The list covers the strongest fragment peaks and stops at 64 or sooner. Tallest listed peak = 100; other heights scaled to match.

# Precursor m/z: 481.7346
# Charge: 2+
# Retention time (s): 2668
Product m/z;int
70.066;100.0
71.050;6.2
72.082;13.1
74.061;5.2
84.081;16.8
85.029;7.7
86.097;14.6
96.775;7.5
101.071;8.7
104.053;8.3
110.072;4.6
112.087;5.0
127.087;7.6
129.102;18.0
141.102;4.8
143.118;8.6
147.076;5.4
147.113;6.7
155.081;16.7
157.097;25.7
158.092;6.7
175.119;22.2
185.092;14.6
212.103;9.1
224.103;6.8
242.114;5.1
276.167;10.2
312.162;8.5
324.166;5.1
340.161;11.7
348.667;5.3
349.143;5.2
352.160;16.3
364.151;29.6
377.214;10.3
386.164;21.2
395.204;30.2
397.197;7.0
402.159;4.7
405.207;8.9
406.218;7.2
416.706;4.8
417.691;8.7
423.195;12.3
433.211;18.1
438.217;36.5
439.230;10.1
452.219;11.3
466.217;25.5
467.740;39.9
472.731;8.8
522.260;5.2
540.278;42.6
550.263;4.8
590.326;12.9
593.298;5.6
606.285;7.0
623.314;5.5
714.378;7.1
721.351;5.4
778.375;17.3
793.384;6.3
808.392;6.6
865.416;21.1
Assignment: SPGGAAVM(+15.99)EK
Confidence: very strong
Could also be: none
Mods: oxidation on M8 | Elemental formula: C39H67N11O15S | Error: +0.8 ppm | Share of listed intensity explained: 46% | Bonds covered: 7 of 9 | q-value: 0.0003 | Precursor neutral mass: 961.455 Da | Order not fixed by the main ion series: G4-A5, M8-E9
Peak annotations:
- 147.11: y1
- 423.20: y3
- 522.26: y4
- 593.30: y5
- 721.35: y7
- 778.38: y8
- 438.22: y9++
- 185.09: b2
- 242.11: b3
- 540.28: b7
- 129.10: y1-H2O
- 714.38: y8-CH4SO
- 406.22: y9-CH4SO++
- 224.10: b3-H2O
- 352.16: b5-H2O
- 623.31: b8-CH4SO
- 157.10: a2
- 472.73: parent-H2O++
- 212.10: int(PGG)
- 70.07: imm. P
- 72.08: imm. V
- 84.08: imm. K-NH3
- 104.05: imm. M

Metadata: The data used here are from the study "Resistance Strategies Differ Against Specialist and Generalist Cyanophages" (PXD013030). Digest: trypsin. The spectra come from Q Exactive, and fragmentation was by HCD.